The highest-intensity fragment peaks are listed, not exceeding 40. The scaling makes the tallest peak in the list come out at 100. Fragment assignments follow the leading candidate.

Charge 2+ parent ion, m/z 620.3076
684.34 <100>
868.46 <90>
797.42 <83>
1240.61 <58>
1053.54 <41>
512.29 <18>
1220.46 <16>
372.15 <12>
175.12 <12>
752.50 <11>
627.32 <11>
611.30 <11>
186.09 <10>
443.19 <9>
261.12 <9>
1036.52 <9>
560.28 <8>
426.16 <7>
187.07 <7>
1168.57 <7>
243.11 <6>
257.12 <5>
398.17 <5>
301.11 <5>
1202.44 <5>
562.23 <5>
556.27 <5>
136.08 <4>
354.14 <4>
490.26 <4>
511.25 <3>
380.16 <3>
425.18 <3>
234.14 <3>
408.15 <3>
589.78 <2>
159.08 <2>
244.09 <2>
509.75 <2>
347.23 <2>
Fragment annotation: y(1) +R at 175.12, y(4) +SHL at 512.29, y(5) +D at 627.32, y(6) +G at 684.34, y(7) +L at 797.42, y(8) +A at 868.46, y(10) +GQ at 1053.54, y(11) +D at 1168.57, b(2) +AD at 187.07, b(3) +G at 244.09, b(4) +Q at 372.15, b(5) +A at 443.19, b(6) +L at 556.27, y(10)-17 at 1036.52, b(4)-18 at 354.14, b(5)-18 at 425.18, b(5)-17 at 426.16, a(2) at 159.08, parent-18^2 at 611.30, GQ internal at 186.09, GQA internal at 257.12, DGQ internal at 301.11
Peptide call: ADGQALGDSHLR
Assignment confidence: 99%
Molecular formula: C50H82N18O19; Calculated monoisotopic mass: 1238.6004 Da; Share of listed intensity explained: 75%; Bond coverage: 9 of 11; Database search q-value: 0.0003; Observed mass: 1238.601 Da; Order not shown by the fragments: S9-L11

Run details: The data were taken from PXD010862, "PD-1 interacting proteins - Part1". The sample analysed here came from Mus musculus. Conditions of this sample: material: CD4+ effector T cells; extract: Strep-Tactin affinity purification of PD-1 complexes. Protein digestion was performed with trypsin. Acquisition was done on Orbitrap Fusion Lumos. The peak lists were processed by MaxQuant, which moves fragments of known charge to their 1+ m/z.